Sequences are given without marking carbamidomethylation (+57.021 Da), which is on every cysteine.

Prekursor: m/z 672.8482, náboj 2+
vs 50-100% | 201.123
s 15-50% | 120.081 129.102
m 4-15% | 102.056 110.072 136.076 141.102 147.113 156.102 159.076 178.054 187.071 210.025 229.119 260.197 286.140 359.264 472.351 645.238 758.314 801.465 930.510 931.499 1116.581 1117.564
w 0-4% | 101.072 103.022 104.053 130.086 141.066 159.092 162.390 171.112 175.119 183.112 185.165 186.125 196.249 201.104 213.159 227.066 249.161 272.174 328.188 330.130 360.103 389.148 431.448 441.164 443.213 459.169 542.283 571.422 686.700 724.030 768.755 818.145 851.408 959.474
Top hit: DIGEEDDVLVLK
How sure: 0.99
Elemental formula: C58H97N13O23
Theoretical neutral mass: 1343.6820 Da
Error: -0.1 ppm
Explained intensity: 66%
Cleavages seen: 9 of 11
Precursor neutral mass: 1343.682 Da
Order not fixed by the main ion series: D1-I2
Explained peaks: 201.123 -> a2, 129.102 -> y1-H2O, 229.119 -> b2, 1116.581 -> y10, 260.197 -> y2, 147.113 -> y1, 359.264 -> y3, 187.071 -> int(GE), 159.076 -> int(GE-CO), 102.056 -> imm. E, 286.140 -> b3, 930.510 -> y8, 801.465 -> y7, 472.351 -> y4, 443.213 -> int(DDVL), 185.165 -> int(VL-CO), 328.188 -> int(DVL), 330.130 -> int(DDV), 360.103 -> int(EDD), 130.086 -> y1-NH3, 213.159 -> int(VL), 459.169 -> int(EDDV), 571.422 -> y5, 171.112 -> int(IG)

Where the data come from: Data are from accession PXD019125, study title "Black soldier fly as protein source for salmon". Taxonomy: Salmo salar. Recorded for this sample: material: skin mucus; time: 7 weeks of feeding. Digestion was done with trypsin. Fragment spectra were generated by HCD and measured on Q Exactive.